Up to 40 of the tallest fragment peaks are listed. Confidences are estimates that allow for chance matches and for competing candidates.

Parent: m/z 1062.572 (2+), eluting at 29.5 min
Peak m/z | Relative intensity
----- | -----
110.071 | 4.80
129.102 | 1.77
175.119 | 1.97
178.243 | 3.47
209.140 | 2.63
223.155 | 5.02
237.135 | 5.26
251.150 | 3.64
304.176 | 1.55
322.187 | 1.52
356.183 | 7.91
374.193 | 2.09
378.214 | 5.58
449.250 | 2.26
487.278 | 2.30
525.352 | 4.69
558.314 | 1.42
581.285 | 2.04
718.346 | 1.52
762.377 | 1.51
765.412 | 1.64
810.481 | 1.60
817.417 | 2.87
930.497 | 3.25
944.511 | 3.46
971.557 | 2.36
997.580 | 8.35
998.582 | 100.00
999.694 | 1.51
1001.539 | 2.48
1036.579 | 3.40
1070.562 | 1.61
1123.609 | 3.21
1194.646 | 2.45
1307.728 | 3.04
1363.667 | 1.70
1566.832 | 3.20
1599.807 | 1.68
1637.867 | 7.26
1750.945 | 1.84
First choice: HVHIAC[Carbamidomethyl]VIASPEGIDHIKK
Estimated probability: 99%
Calculated mass: 2123.1310 Da; Explained intensity: 35%; Bonds covered: 11 of 18; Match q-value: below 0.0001; Stretches of unproven order: H1-V2, P11-E12, G13-D15, H16-K19
Fragment ions: immonium H = 110.07, y1-18 = 129.10, a2 = 209.14, b2 = 237.14, internal HIA = 322.19, b3-18 = 356.18, b3 = 374.19, b4 = 487.28, y4 = 525.35, b5 = 558.31, b6 = 718.35, y7 = 810.48, b7 = 817.42, b8 = 930.50, y17^2 = 944.51, b9 = 1001.54, y9 = 1036.58, b10-18 = 1070.56, y10 = 1123.61, y11 = 1194.65, y12 = 1307.73, y14 = 1566.83, b15 = 1599.81, y15 = 1637.87, y16 = 1750.95

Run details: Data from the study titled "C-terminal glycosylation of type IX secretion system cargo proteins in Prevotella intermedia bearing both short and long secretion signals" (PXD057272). The sample originates from Prevotella intermedia ATCC 25611 = DSM 20706. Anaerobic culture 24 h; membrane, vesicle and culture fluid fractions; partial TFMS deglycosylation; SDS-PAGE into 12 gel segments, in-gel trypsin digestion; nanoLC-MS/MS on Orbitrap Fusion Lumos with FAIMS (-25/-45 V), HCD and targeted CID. Protein cleavage by trypsin. Spectra were acquired on Orbitrap Fusion Lumos.